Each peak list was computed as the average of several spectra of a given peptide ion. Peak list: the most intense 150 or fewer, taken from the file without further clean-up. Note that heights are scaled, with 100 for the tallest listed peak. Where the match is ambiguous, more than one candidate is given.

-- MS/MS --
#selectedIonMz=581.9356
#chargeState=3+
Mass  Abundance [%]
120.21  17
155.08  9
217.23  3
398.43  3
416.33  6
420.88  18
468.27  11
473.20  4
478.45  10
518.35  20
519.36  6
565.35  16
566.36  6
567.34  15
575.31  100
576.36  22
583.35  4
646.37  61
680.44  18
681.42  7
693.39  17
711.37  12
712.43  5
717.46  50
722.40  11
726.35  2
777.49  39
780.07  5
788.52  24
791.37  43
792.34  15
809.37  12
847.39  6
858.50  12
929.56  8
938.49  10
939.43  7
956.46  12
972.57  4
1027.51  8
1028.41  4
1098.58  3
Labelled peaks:
m/z 120.21: Imm-F
m/z 468.27: b4-H3PO4+ or y10++
m/z 518.35: y5+
m/z 519.36: y5+ M+1
m/z 567.34: b5-H3PO4+
m/z 575.31: y6+
m/z 576.36: y6+ M+1
m/z 646.37: y7+
m/z 711.37: b7-H3PO4+
m/z 712.43: b7-H3PO4+ M+1
m/z 717.46: y8+
m/z 722.40: b6+
m/z 788.52: y9+
m/z 791.37: b7-H2O+
m/z 809.37: b7+
m/z 858.50: b8-H3PO4+
m/z 929.56: b9-H3PO4+
m/z 938.49: b8-H2O+
m/z 956.46: b8+
m/z 1027.51: b9+
m/z 1028.41: b9+ M+1
m/z 1098.58: b10+
Likeliest peptide: RNQS[Phospho]VGSFAAAGAQSGR
P(correct): 99%
Share of listed intensity explained: 70%; Order not fixed by the main ion series: R1-G6, A13-R17

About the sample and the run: Species of origin: Zea mays. Fragmentation method: HCD. The fragment scans are low resolution (about ±0.5 m/z).